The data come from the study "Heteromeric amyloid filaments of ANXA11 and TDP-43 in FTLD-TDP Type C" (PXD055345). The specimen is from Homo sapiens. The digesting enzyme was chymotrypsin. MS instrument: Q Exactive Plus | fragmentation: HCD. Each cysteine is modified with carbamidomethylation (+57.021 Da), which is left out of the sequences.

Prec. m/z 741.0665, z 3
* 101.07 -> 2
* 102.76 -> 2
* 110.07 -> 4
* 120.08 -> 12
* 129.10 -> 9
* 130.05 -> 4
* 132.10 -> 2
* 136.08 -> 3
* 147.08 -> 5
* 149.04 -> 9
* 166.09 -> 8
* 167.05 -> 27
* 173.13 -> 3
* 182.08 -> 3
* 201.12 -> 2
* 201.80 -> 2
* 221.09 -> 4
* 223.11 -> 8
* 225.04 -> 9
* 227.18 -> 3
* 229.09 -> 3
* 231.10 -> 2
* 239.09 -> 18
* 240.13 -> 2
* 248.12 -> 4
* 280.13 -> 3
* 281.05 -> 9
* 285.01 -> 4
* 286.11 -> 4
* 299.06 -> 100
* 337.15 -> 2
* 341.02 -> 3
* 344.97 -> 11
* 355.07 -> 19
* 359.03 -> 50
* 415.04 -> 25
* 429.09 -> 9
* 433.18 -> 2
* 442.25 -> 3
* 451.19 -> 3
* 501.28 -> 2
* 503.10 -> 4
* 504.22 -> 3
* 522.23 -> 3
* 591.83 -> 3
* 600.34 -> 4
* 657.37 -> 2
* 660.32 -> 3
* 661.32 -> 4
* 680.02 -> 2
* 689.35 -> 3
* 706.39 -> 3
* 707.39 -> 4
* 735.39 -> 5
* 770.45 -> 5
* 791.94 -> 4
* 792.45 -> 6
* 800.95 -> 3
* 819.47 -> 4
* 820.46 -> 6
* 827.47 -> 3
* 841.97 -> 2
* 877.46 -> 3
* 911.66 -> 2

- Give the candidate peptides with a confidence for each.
  GSRSLVGLGGTKSISISVAGGGGGF
Estimated confidence: 99%

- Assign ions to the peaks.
  120.08 is immonium F; 166.09 is y1; 223.11 is y2; 280.13 is y3; 337.15 is y4; 451.19 is y6; 501.28 is b5; 522.23 is y7; 591.83 is b13-H2O(2+); 600.34 is b6; 689.35 is y16-NH3(2+); 735.39 is precursor-NH3(3+); 770.45 is b8; 791.94 is b17-H2O(2+); 792.45 is b17-NH3(2+); 800.95 is b17(2+); 827.47 is b9; 841.97 is b18-NH3(2+)

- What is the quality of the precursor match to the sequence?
  Error -3.9 ppm vs. calculated m/z 741.0694.